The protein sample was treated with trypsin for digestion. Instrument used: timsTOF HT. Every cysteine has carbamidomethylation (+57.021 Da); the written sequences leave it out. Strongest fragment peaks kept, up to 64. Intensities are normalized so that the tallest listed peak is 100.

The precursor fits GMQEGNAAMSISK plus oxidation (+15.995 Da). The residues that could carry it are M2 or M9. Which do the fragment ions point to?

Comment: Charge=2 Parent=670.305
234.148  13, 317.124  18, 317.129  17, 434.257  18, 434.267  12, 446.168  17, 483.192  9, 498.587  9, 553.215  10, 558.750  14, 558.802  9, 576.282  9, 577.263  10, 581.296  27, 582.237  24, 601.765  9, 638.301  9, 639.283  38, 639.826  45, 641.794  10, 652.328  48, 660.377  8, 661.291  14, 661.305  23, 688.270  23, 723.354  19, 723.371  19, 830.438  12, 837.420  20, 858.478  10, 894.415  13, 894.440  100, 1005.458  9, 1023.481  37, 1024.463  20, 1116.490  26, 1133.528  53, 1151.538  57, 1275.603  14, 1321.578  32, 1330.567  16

site: M9 | peptide: GMQEGNAAM[Oxidation]SISK. The assignment to M9 agrees with y6+ at 652.328, y9+ at 894.440 and y11+ at 1151.538, while the assignment to M2 does not.

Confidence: confident
Peak identities: 234.15: y2+ | 434.26: y4+ | 581.30: y5+ | 652.33: y6+ | 723.37: y7+ | 837.42: y8+ | 894.44: y9+ | 1023.48: y10+ | 1151.54: y11+ | 576.28: y11++ | 641.79: y12++ | 317.13: b3+ | 446.17: b4+ | 688.27: b7+ | 830.44: y9-CH4SO+ | 1005.46: y10-H2O+ | 1133.53: y11-H2O+ | 638.30: prec-CH4SO++ | 661.29: prec-H2O++